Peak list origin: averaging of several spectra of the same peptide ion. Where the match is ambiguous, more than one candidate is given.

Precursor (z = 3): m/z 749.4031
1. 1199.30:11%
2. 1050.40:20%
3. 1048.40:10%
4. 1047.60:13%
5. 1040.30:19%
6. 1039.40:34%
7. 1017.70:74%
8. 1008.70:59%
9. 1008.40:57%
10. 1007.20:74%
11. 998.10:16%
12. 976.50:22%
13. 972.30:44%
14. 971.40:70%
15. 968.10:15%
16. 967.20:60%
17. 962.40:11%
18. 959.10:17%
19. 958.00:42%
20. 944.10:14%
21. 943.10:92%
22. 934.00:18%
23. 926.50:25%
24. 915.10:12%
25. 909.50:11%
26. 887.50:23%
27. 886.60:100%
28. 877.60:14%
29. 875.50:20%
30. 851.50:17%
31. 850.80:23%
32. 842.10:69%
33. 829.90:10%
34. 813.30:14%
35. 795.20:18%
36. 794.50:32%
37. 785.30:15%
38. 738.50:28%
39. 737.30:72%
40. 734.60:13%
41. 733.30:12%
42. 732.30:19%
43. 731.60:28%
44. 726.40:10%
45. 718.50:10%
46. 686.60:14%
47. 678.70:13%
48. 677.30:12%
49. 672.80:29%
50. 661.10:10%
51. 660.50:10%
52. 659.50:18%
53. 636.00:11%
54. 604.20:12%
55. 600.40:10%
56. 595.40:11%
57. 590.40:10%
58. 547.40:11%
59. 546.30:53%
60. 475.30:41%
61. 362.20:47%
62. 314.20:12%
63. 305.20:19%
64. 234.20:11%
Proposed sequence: VITPETTALLC[Carbamidomethyl]ATDTLALGASK
Probability: 99%
Other possibilities: -
Modified residues: carbamidomethylation on C11
Chemical formula: C97H168N24O34S
Matched intensity: 59%
From protein: HTH-type transcriptional regulator TreR (treR, P36673)
Taxon: Escherichia coli
Order not shown by the fragments: V1-I2, P4-A8, D14-T15, S21-K22
Peak labels: 234.20: y2; 305.20: y3; 314.20: b3; 362.20: y4; 475.30: y5; 546.30: y6; 547.40: y6 M+1; 595.40: y12-H2O(2+); 600.40: b11(2+); 604.20: y12(2+); 636.00: b12(2+); 659.50: y7; 660.50: y7 M+1; 661.10: y13(2+); 677.30: b13-H2O(2+); 686.60: b13(2+); 794.50: b15(2+); 813.30: b8; 842.10: b16-H2O(2+); 875.50: y9; 877.60: b17-H2O(2+); 886.60: b17(2+); 909.50: y18-H2O(2+) or b9-NH3; 926.50: b9; 934.00: b18-H2O(2+); 943.10: b18(2+); 967.20: y19(2+); 971.40: b19(2+); 976.50: y10; 998.10: b20-H2O(2+); 1007.20: b20(2+); 1017.70: y20(2+); 1047.60: y11; 1048.40: y11 M+1

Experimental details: The origin of the sample is Escherichia coli. Ions fragmented via CID. Fragment tolerance: 0.5 m/z.